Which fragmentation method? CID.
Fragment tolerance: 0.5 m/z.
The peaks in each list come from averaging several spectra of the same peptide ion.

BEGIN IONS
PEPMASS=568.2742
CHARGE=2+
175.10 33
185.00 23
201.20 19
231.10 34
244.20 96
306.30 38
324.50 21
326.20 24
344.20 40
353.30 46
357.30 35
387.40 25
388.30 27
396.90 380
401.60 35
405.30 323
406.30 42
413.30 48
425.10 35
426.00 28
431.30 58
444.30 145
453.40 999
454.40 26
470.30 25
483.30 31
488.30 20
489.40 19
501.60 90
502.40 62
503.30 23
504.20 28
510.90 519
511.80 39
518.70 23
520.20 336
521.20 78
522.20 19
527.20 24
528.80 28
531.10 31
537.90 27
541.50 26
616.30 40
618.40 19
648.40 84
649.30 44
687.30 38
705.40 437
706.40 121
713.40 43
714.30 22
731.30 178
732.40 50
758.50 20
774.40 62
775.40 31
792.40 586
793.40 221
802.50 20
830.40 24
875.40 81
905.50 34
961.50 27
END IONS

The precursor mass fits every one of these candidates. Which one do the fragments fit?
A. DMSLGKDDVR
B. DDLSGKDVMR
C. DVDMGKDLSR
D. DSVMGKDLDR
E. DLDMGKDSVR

(B)
For the b and y ions, the match counts are 7 for A, 21 for B, 4 for C, 5 for D and 10 for E.

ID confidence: 99%
Interpreted peaks:
| m/z | ion |
|---|---|
| 175.10 | y1 |
| 306.30 | y2 |
| 405.30 | y3 |
| 520.20 | y4 |
| 648.40 | y5 |
| 705.40 | y6 |
| 792.40 | y7 |
| 396.90 | y7++ |
| 905.50 | y8 |
| 453.40 | y8++ |
| 510.90 | y9++ |
| 231.10 | b2 |
| 344.20 | b3 |
| 431.30 | b4 |
| 488.30 | b5 |
| 616.30 | b6 |
| 731.30 | b7 |
| 830.40 | b8 |
| 961.50 | b9 |
| 687.30 | y6-H2O |
| 774.40 | y7-H2O |
| 444.30 | y8-H2O++ |
| 326.20 | b3-H2O |
| 413.30 | b4-H2O |
| 470.30 | b5-H2O |
| 713.40 | b7-H2O |
| 406.30 | y3 isotope |
| 521.20 | y4 isotope |
| 649.30 | y5 isotope |
| 706.40 | y6 isotope |
| 732.40 | b7 isotope |
| 793.40 | y7 isotope |